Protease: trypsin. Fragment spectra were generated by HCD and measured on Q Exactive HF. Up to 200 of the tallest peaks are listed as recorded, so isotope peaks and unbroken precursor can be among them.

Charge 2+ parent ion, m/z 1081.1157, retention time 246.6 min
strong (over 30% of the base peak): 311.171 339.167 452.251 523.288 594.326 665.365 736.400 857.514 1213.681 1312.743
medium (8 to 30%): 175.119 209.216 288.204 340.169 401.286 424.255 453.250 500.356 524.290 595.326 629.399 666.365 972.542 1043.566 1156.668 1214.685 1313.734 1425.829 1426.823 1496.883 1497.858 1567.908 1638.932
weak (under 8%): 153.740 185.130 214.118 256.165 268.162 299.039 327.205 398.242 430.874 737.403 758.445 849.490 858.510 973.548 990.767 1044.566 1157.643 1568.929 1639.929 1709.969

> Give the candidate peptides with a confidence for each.
1) [Gln->pyro-Glu]-QAGVLAAAALVGLADVEEVLLR: near certain, 99%

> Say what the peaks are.
ion	m/z
y1+	175.119
internal LA	185.130
internal AAA	214.118
internal LAA	256.165
y2+	288.204
a4+	311.171
internal LAAA	327.205
b4+	339.167
b4+ iso1	340.169
y3+	401.286
a5+	424.255
b5+	452.251
b5+ iso1	453.250
y4+	500.356
b6+	523.288
b6+ iso1	524.290
b7+	594.326
b7+ iso1	595.326
y5+	629.399
b8+	665.365
b8+ iso1	666.365
b9+	736.400
b9+ iso1	737.403
y6+	758.445
b10+	849.490
y7+	857.514
y7+ iso1	858.510
y8+	972.542
y8+ iso1	973.548
y9+	1043.566
y9+ iso1	1044.566
y10+	1156.668
y11+	1213.681
y11+ iso1	1214.685
y12+	1312.743
y13+	1425.829
y13+ iso1	1426.823
y14+	1496.883
y15+	1567.908
y16+	1638.932
y16+ iso1	1639.929
y17+	1709.969

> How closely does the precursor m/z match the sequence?
Since the calculated m/z is 1081.1150, the error works out to +0.7 ppm.

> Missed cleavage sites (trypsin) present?
Missed sites: 0.

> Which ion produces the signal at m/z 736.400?
m/z 736.400 represents b9+, namely the first 9 residues (QAGVLAAAA), charge 1+.

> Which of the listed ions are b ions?
b4, b5, b6, b7, b8, b9 and b10.